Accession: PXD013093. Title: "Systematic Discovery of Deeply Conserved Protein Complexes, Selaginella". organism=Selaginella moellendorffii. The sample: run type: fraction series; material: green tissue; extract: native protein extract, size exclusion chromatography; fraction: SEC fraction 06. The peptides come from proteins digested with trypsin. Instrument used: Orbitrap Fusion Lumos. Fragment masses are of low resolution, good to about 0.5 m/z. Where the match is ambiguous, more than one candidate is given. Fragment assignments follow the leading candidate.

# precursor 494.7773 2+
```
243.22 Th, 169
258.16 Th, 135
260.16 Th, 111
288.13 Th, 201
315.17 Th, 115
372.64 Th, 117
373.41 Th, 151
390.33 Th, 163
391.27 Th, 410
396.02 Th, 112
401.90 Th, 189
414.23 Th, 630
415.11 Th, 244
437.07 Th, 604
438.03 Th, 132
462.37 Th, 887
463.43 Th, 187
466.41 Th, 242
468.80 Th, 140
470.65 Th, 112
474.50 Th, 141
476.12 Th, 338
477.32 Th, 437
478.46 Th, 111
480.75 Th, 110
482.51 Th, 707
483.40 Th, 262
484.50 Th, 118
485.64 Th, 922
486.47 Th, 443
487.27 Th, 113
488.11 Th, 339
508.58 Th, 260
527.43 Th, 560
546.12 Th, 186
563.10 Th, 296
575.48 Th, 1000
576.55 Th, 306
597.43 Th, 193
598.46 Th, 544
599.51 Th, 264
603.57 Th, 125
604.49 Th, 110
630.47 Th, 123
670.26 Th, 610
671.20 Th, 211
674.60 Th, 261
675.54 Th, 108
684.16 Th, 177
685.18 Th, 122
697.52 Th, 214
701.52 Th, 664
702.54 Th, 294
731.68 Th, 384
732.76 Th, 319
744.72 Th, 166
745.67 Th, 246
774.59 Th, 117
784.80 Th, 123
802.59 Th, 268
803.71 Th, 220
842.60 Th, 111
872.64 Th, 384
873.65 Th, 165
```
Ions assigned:
391.27: y3 +PFK
462.37: y4 +A
575.48: y5 +L
674.60: y6 +V
731.68: y7 +G
802.59: y8 +A
401.90: y8^2
873.65: y9 +A
258.16: b3 +DAA
315.17: b4 +G
414.23: b5 +V
527.43: b6 +L
598.46: b7 +A
842.60: b9 +PF
485.64: p-H2O^2
415.11: b5 iso1
463.43: y4 iso1
576.55: y5 iso1
599.51: b7 iso1
675.54: y6 iso1
Leading candidate: DAAGVLAPFK [0.99]
Modified residues: none | Elemental formula: C46H73N11O13 | Intensity explained: 42% | Bonds covered: 8 of 9 | Observed mass: 987.540 Da | Order not shown by the fragments: P8-F9